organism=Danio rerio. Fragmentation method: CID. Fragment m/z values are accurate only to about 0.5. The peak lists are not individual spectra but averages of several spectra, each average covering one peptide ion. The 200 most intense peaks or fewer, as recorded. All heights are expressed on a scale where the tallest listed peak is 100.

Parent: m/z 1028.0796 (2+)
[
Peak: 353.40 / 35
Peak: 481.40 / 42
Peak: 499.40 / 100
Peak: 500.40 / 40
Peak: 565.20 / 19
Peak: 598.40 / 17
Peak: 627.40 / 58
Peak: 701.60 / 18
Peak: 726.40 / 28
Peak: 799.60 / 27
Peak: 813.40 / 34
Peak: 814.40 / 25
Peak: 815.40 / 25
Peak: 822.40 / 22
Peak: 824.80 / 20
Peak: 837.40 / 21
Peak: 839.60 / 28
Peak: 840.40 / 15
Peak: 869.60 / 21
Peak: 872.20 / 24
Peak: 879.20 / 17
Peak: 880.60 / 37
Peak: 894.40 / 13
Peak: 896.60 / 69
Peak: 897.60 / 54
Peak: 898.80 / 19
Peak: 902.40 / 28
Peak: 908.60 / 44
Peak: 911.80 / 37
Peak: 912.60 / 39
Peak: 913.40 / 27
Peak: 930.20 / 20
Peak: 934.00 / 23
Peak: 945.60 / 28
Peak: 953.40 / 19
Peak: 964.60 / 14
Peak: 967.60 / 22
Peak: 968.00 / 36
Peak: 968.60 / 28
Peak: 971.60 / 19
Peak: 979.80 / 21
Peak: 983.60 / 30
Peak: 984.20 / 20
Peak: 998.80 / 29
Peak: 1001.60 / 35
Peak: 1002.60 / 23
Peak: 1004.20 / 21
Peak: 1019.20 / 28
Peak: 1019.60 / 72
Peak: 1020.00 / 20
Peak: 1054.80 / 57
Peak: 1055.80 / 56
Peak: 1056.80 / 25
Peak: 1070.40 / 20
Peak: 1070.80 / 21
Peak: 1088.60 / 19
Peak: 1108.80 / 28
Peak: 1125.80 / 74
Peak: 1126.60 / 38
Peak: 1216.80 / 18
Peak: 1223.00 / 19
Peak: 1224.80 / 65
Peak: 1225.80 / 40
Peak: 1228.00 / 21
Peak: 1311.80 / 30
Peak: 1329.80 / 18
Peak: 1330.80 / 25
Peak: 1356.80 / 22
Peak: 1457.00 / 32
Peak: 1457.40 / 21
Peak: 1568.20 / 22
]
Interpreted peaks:
mz,ion
499.40,y5
627.40,y6 +K
726.40,y7 +V
839.60,y8 +L
896.60,y9 +G
968.00,y10 +A
1054.80,y11 +S
1125.80,y12 +A
1224.80,y13 +V
1457.00,y15 +TM
1001.60,b10
1088.60,b11 +S
1216.80,b13 +AG
1329.80,b14 +L
481.40,y5-H2O
1108.80,y12-NH3
813.40,b8-H2O
912.60,b9-H2O
1311.80,b14-H2O
983.60,b10-H2O or y20-H2O²⁺
1019.20,p-H2O²⁺
500.40,y5 iso1
840.40,y8 iso1
913.40,b9-H2O iso1
1002.60,b10 iso1
1225.80,y13 iso1
Top hit: AVEGLETMVASAGLVKPGVVK, 99%
Matched intensity: 46%
Bonds covered: 10 of 20